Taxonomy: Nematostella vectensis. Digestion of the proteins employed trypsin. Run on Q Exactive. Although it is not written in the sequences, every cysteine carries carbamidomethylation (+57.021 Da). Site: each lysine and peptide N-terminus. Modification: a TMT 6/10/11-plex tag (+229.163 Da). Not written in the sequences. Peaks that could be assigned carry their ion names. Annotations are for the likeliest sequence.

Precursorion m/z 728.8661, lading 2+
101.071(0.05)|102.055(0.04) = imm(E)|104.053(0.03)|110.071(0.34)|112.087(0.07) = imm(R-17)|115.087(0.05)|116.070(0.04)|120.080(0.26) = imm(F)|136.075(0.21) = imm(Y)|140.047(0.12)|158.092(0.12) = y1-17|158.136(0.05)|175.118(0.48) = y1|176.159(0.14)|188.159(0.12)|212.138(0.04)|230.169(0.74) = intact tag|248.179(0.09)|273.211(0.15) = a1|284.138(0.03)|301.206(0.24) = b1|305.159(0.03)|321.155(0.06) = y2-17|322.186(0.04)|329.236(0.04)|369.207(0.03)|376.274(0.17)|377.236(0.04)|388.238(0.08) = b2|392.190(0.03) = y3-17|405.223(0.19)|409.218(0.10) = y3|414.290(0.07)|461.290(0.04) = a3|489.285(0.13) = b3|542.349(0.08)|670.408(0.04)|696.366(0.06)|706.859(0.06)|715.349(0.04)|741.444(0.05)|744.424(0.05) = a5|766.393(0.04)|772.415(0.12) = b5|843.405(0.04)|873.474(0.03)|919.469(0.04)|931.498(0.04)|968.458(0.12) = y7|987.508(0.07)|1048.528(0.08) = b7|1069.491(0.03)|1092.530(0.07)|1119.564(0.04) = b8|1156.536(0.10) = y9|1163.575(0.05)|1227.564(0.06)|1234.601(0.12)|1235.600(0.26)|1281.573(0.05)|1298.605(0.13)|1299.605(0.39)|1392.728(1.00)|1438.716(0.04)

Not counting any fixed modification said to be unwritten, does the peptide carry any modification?
Nope.

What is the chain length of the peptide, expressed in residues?
Peptide length = 10 residues.

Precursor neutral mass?
Multiplying (m/z − 1.00728) by 2 gives a neutral mass of 1455.718 Da.

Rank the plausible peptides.
ASTPWFEAYR
Confidence: good

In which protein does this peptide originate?
TPPC8 first Ig-like domain-containing protein (NEMVEDRAFT_v1g90859, A7RRE9), residues 132 to 141.

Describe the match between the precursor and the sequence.
Theoretical m/z = 728.8748, thus error = -11.9 ppm.

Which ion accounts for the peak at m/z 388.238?
m/z 388.238 = b2; the first 2 residues (AS), charge 1+.